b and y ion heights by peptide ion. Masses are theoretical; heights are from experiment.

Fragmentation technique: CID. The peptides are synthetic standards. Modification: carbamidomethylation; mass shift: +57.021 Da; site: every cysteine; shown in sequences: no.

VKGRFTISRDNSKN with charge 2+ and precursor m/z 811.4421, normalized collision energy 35
    261.156;1.7 y2
    441.293;2.2 b4
    462.231;4.5 y4
    580.830;16.4 b10++
    637.852;4.7 b11++
    681.368;1.5 b12++
    689.409;2.1 b6
    697.860;0.8 y12++
    733.359;0.4 y6
    745.415;100.0 b13++
    761.908;3.0 y13++
    802.493;8.7 b7
    889.525;0.9 b8
    933.475;1.0 y8
    1045.626;3.0 b9
    1160.653;3.7 b10
    1181.591;1.2 y10
    1361.728;0.6 b12

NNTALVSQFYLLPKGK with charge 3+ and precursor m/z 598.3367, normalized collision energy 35
    204.134;0.3 y2
    215.145;0.2 y4++
    229.093;11.9 b2
    271.687;0.2 y5++
    328.229;0.6 y6++
    330.141;4.6 b3
    332.229;0.3 y3
    401.178;1.8 b4
    409.760;1.7 y7++
    429.282;6.7 y4
    483.295;1.6 y8++
    514.262;2.2 b5
    542.366;4.7 y5
    547.324;1.4 y9++
    590.840;15.8 y10++
    613.330;1.3 b6
    640.374;24.7 y11++
    655.450;3.8 y6
    696.916;41.7 y12++
    700.362;0.4 b7
    732.435;100.0 y13++
    782.958;94.1 y14++
    795.438;0.7 b14++
    818.513;2.6 y7
    823.949;0.7 b15++
    828.421;0.2 b8
    839.980;6.0 y15++
    965.582;1.1 y8
    975.489;0.3 b9
    1138.553;0.1 b10
    1180.672;0.1 y10
    1251.637;0.3 b11
    1279.741;0.1 y11
    1364.721;0.2 b12

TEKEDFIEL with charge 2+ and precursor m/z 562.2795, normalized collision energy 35
    231.098;5.8 b2
    261.145;12.7 y2
    302.135;0.1 b5++
    359.193;2.4 b3
    374.229;4.8 y3
    375.669;0.8 b6++
    432.211;9.1 b7++
    447.234;0.9 y7++
    488.235;18.8 b4
    496.732;100.0 b8++
    511.756;0.4 y8++
    521.297;3.3 y4
    603.262;4.8 b5
    636.324;0.7 y5
    750.330;11.4 b6
    765.367;1.1 y6
    863.415;57.7 b7
    893.461;11.8 y7
    992.457;24.5 b8
    1022.504;0.1 y8

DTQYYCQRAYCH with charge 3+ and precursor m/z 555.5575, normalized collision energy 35
    156.077;0.7 y1
    217.082;6.4 b2
    240.089;1.2 y3++
    316.107;1.6 y2
    345.140;7.2 b3
    353.658;3.6 y5++
    417.687;5.9 y6++
    479.171;3.6 y3
    497.703;23.6 y7++
    508.204;11.0 b4
    579.234;82.2 y8++
    593.751;1.6 b9++
    660.766;100.0 y9++
    671.267;4.1 b5
    675.283;1.3 b10++
    706.309;0.2 y5
    724.795;60.5 y10++
    775.319;1.3 y11++
    831.298;0.5 b6
    834.368;2.4 y6
    959.356;0.1 b7
    994.398;0.1 y7
    1186.495;0.1 b9

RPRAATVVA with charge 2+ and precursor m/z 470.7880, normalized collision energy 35
    189.123;9.3 y2
    241.153;1.1 b4++
    254.161;19.1 b2
    276.672;2.0 b5++
    288.192;1.3 y3
    327.196;12.3 b6++
    376.730;59.4 b7++
    389.239;0.1 y4
    410.262;3.8 b3
    426.264;100.0 b8++
    460.277;0.1 y5
    481.299;1.0 b4
    531.314;0.1 y6
    552.336;1.1 b5
    653.384;1.2 b6
    687.415;18.5 y7
    752.453;11.8 b7
    784.468;22.9 y8
    851.521;0.6 b8

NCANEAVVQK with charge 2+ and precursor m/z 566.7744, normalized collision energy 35
    275.081;49.8 b2
    275.171;49.8 y2
    337.198;0.1 y6++
    346.118;15.7 b3
    374.240;41.6 y3
    394.219;0.3 y7++
    429.738;0.5 y8++
    460.161;5.9 b4
    473.308;19.9 y4
    509.753;21.2 y9++
    544.345;22.4 y5
    589.203;8.3 b5
    660.241;6.3 b6
    673.388;15.5 y6
    759.309;13.8 b7
    787.431;47.4 y7
    858.377;100.0 b8
    858.468;100.0 y8
    986.436;7.9 b9
    1018.499;0.3 y9

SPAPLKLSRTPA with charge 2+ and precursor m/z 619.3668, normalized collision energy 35
    185.092;1.5 b2
    187.108;5.4 y2
    256.129;5.9 b3
    288.155;17.9 y3
    322.690;0.4 y6++
    353.182;1.6 b4
    354.226;0.6 b7++
    386.737;9.8 y7++
    443.279;16.6 y8++
    444.257;9.7 y4
    466.266;5.4 b5
    475.793;3.7 b9++
    491.806;78.1 y9++
    526.317;25.4 b10++
    527.324;42.6 y10++
    531.289;18.1 y5
    574.843;100.0 b11++
    575.851;21.2 y11++
    594.361;5.8 b6
    644.373;20.3 y6
    707.445;2.5 b7
    772.468;11.6 y7
    794.477;2.1 b8
    885.552;4.1 y8
    950.578;3.5 b9
    982.604;27.3 y9
    1051.626;12.1 b10
    1053.641;6.9 y10

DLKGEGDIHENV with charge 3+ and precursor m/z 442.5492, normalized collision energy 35
    179.110;0.1 b3++
    229.118;1.3 b2
    232.129;1.2 y2
    272.142;0.6 b5++
    306.161;0.6 y5++
    357.213;0.5 b3
    358.167;1.6 b7++
    361.172;1.1 y3
    392.185;1.9 y7++
    414.235;2.3 b4
    414.709;2.3 b8++
    483.238;28.1 b9++
    485.217;1.3 y9++
    498.231;2.8 y4
    543.277;0.6 b5
    547.759;31.2 b10++
    549.265;12.1 y10++
    600.299;1.4 b6
    604.781;100.0 b11++
    605.807;34.9 y11++
    611.315;1.9 y5
    715.326;0.9 b7
    726.342;0.4 y6
    783.363;0.1 y7
    828.410;0.1 b8
    965.469;0.1 b9
    969.427;0.1 y9